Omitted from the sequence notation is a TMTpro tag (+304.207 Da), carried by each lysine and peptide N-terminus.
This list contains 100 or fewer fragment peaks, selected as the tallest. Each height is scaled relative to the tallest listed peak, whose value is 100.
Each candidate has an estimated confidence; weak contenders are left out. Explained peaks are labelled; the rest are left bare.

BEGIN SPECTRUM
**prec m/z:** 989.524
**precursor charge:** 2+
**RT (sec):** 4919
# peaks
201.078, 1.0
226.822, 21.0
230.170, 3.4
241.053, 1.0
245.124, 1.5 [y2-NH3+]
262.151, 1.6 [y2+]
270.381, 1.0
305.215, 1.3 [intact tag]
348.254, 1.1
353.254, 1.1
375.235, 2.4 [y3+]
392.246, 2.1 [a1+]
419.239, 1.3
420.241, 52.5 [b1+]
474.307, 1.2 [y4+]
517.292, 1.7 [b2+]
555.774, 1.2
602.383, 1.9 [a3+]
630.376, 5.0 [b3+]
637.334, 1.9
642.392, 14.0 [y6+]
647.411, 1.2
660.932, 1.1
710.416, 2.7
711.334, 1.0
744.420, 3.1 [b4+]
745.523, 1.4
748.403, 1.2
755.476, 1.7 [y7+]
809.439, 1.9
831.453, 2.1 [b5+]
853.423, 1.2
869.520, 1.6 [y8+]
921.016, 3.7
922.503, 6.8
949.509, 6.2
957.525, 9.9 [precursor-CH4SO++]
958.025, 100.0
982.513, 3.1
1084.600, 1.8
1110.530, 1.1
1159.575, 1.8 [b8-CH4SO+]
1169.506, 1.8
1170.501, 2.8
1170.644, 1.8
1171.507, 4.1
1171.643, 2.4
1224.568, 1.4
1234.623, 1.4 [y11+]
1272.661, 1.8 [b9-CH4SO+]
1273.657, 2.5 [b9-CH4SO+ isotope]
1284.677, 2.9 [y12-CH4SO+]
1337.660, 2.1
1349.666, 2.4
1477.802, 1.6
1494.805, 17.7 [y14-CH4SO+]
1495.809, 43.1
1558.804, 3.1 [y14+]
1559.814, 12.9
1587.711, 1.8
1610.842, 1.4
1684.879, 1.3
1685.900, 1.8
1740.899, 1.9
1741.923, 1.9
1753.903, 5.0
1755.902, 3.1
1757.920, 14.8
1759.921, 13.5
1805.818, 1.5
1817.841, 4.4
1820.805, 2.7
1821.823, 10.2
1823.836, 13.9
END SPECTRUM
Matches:
  DPLNSM[Oxidation]MNIPAVLSR, uncertain, 55%
  DPLNSMM[Oxidation]NIPAVLSR, uncertain, 45%
These differ only in where the modification sits.
Measured neutral mass: 1977.033 Da

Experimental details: Enzyme used for proteolysis: trypsin. MS used: Orbitrap Fusion Lumos.